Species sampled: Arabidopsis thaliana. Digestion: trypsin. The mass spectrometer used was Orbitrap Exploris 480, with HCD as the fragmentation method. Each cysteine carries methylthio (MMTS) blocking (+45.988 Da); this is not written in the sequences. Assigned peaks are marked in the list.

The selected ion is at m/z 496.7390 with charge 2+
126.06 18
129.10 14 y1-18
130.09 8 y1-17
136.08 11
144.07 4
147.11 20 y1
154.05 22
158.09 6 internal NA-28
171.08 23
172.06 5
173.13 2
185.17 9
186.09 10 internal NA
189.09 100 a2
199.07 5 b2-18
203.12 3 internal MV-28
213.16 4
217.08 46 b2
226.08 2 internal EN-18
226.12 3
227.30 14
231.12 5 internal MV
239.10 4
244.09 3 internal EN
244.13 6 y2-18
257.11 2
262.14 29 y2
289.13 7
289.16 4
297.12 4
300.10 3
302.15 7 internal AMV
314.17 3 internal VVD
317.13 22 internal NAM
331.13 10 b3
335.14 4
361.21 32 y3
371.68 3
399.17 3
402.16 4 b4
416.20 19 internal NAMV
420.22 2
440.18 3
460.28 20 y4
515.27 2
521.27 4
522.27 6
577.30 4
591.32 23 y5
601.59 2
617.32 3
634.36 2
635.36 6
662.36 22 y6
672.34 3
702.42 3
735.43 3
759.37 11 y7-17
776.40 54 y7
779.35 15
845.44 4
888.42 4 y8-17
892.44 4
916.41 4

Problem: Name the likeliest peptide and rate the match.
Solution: {"SENAMVVDK": "99%"}